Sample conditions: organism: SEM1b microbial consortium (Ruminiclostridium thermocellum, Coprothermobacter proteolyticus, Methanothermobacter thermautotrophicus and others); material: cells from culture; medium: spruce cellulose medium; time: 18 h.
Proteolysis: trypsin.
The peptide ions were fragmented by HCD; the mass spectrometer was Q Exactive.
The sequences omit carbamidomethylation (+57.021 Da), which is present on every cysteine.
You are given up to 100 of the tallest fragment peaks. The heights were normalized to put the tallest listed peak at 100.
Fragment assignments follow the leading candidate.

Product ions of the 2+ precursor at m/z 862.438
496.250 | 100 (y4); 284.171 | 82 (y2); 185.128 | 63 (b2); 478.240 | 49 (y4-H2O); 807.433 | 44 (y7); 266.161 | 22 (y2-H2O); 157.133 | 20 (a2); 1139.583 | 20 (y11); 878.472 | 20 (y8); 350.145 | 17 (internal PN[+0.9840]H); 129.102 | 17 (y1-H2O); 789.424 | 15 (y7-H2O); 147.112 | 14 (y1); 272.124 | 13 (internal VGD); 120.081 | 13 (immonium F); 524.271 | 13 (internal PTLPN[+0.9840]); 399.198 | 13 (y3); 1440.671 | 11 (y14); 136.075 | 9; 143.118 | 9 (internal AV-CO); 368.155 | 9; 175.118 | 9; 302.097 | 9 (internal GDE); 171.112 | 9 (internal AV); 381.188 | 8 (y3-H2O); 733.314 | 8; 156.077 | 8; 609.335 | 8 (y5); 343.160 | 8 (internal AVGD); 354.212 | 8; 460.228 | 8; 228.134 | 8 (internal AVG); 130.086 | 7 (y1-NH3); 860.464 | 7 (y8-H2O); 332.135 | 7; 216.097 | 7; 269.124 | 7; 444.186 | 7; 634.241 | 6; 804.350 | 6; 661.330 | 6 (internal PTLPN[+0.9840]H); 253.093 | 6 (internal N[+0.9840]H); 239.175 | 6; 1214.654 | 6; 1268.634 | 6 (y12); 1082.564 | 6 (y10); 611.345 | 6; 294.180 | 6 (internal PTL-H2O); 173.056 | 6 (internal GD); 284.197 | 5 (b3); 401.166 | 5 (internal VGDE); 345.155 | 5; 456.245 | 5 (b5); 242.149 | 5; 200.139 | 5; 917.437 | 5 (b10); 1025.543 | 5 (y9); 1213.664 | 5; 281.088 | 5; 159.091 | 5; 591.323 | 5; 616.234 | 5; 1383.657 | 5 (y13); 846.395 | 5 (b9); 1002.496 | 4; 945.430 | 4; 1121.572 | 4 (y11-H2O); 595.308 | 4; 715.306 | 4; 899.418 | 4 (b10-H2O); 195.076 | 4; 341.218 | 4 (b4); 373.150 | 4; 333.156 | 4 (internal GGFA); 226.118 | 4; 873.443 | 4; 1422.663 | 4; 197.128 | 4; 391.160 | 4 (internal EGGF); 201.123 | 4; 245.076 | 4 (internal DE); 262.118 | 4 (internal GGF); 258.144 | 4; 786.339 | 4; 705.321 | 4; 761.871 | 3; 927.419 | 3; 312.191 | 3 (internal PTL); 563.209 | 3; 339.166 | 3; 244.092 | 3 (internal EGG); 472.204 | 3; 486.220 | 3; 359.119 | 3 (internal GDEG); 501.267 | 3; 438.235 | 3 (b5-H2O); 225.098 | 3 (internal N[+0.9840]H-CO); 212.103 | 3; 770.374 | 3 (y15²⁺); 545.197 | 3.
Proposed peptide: IAVGDEGGFAPTLPN[+0.9840]HK, probability 0.99
Mods: deamidation on N15; Elemental formula: C77H118N20O25; Share of listed intensity explained: 75%; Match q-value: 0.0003; Protein's organism: Coprothermobacter proteolyticus; Stretches of unproven order: I1-A2, P11-T12